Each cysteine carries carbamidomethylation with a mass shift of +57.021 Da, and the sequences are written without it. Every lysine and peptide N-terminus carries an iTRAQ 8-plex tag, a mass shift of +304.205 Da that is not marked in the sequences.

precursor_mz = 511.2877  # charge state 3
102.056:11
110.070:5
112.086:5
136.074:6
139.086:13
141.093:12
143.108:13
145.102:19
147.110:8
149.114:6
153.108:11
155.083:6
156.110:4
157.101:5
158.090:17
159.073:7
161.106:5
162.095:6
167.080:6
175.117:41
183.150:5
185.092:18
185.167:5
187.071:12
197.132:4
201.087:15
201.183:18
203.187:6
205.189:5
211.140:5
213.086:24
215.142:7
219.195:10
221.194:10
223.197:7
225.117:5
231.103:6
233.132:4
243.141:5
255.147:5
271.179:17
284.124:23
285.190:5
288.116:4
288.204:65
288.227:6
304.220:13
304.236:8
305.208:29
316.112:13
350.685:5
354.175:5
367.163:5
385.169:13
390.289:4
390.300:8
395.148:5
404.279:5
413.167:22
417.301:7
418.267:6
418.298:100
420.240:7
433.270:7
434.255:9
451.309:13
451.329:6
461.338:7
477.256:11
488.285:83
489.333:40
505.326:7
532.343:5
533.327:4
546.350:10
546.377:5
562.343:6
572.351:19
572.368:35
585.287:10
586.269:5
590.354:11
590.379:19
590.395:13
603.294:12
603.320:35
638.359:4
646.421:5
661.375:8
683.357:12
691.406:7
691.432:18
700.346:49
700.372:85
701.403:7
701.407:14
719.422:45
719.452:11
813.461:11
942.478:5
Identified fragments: 175.117 y1 +R, 288.204 y2 +L, 488.285 y4 +AE, 603.320 y5 +D, 700.372 y6 +P, 350.685 y6²⁺, 813.461 y7 +L, 942.478 y8 +E, 418.298 b1 +L, 489.333 b2 +A, 590.379 b3 +T, 719.422 b4 +E, 158.090 y1-NH3, 271.179 y2-NH3, 572.368 b3-H2O, 701.407 b4-H2O, 390.300 a1, 461.338 a2, 691.432 a4, 185.092 int(PD-CO), 187.071 int(DA), 201.087 int(AE), 213.086 int(PD), 284.124 int(PDA), 316.112 int(DAE), 413.167 int(PDAE), 102.056 immonium E, 112.086 immonium R-NH3
Putative peptide: LATELPDAELR
Posterior probability: 99%
Alternative assignments: none close
Formula: C60[13C]7H114N17[15N]O22
Theoretical neutral mass: 1530.8560 Da
Mass error: -9.6 ppm
Protein: Cullin-5 (CUL5, G1FQD7)
Measured neutral mass: 1530.841 Da
Order not shown by the fragments: A8-E9

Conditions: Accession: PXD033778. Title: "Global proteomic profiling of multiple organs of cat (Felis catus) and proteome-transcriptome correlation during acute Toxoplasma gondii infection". The origin of the sample is Felis catus. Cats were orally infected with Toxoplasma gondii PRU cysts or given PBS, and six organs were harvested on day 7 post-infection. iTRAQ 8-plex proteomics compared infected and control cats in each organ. The sample: time: 7 days post-infection. Proteins were digested with trypsin. The instrument in this experiment was TripleTOF 5600.